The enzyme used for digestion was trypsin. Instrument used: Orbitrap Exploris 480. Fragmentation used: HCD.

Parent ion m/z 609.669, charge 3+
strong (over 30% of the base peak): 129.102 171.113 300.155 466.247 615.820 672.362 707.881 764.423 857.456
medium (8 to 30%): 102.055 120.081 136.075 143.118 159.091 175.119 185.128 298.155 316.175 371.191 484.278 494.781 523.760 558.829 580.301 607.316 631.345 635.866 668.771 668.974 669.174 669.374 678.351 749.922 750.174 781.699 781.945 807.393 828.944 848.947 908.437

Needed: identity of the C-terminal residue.
Arginine (R)

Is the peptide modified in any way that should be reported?
None to report.

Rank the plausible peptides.
IGELALALDGKDGRGWR [near certain, 99%]

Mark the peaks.
ion	m/z
imm(E)	102.055
a2	143.118
imm(W)	159.091
b2	171.113
y1	175.119
int(LA)	185.128
b3	300.155
y5++	316.175
int(GELA)	371.191
y8++	466.247
b5	484.278
y9++	523.760
y10++	580.301
y11++	615.820
y5	631.345
y12++	672.362
y13++	707.881
y14++	764.423
y15++	828.944
y16-NH3++	848.947
y16++	857.456